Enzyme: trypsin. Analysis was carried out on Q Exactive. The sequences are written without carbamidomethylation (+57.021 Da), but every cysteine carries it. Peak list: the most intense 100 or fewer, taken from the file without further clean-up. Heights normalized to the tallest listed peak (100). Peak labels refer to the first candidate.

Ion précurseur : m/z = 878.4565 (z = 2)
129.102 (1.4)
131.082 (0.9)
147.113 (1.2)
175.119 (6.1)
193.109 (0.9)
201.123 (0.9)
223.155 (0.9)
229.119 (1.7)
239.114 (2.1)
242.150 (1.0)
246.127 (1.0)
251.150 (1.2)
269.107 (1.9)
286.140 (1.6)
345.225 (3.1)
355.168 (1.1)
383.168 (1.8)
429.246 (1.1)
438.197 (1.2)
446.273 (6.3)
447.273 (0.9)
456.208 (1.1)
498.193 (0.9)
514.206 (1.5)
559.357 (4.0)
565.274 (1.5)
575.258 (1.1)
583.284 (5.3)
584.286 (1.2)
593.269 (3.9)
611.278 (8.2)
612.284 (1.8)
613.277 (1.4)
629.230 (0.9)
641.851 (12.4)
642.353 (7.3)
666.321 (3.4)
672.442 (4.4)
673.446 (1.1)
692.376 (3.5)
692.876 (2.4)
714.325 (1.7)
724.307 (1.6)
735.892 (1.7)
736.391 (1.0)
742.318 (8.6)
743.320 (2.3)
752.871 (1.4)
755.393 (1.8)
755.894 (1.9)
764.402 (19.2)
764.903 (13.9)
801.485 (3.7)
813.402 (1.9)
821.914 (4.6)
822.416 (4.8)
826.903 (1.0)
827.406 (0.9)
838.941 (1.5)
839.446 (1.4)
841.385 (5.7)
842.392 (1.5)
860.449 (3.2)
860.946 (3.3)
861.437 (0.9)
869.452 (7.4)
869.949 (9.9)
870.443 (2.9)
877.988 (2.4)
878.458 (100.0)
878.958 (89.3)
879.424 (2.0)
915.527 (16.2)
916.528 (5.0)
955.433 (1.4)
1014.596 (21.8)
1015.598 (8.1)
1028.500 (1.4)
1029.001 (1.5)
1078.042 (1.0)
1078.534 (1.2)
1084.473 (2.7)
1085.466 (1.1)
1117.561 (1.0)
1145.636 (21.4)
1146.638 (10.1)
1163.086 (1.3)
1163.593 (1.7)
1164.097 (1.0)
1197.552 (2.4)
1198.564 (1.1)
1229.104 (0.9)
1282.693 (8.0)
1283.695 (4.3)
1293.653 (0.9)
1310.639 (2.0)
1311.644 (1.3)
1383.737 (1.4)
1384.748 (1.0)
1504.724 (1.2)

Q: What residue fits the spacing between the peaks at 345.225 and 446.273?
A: Measured gap 101.048 versus residue mass 101.048: a match to threonine (T).

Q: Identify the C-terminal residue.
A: Arginine (R)

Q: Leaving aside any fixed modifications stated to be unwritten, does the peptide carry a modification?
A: Yes, the following: deamidation on N2.

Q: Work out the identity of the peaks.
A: 175.119 -> y(1), 201.123 -> a(2), 229.119 -> b(2), 239.114 -> internal TH, 269.107 -> internal HM, 286.140 -> b(3), 345.225 -> y(3), 383.168 -> internal GSTH, 429.246 -> y(4)-NH3, 446.273 -> y(4), 447.273 -> y(4) M+1, 456.208 -> b(5)-H2O, 559.357 -> y(5), 583.284 -> a(6), 584.286 -> a(6) M+1, 593.269 -> b(6)-H2O, 611.278 -> b(6), 612.284 -> b(6) M+1, 613.277 -> b(6) M+2, 641.851 -> y(11)^2, 642.353 -> y(11)^2 M+1, 672.442 -> y(6), 673.446 -> y(6) M+1, 692.376 -> y(12)^2, 692.876 -> y(12)^2 M+1, 714.325 -> a(7), 724.307 -> b(7)-H2O, 735.892 -> y(13)^2, 736.391 -> y(13)^2 M+1, 742.318 -> b(7), 743.320 -> b(7) M+1, 755.393 -> y(14)-H2O^2, 755.894 -> y(14)-NH3^2, 764.402 -> y(14)^2, 764.903 -> y(14)^2 M+1, 801.485 -> y(7), 813.402 -> y(15)-NH3^2, 821.914 -> y(15)^2, 822.416 -> y(15)^2 M+1, 841.385 -> b(8), 842.392 -> b(8) M+1, 869.452 -> precursor-H2O^2, 869.949 -> precursor-NH3^2, 870.443 -> precursor-NH3^2 M+1, 878.458 -> precursor^2, 878.958 -> precursor^2 M+1, 915.527 -> y(8), 916.528 -> y(8) M+1, 955.433 -> b(9), 1014.596 -> y(9), 1015.598 -> y(9) M+1, 1084.473 -> b(10), 1085.466 -> b(10) M+1, 1145.636 -> y(10), 1146.638 -> y(10) M+1, 1197.552 -> b(11), 1198.564 -> b(11) M+1, 1282.693 -> y(11), 1283.695 -> y(11) M+1, 1310.639 -> b(12), 1311.644 -> b(12) M+1, 1383.737 -> y(12), 1384.748 -> y(12) M+1

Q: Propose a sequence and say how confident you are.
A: LN[Deamidated]GSTHMVNELITGLR
How sure: 99%

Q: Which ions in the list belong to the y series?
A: y1, y3, y4, y5, y6, y7, y8, y9, y10, y11, y12, y13, y14 and y15.

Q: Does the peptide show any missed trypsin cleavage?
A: Missed cleavages: none.

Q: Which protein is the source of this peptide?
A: Triosephosphate isomerase (tpiA, Q7MYB3), residues 12 to 27.

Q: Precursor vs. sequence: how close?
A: The theoretical value, m/z 878.4565, yields a relative error of 0.0 ppm.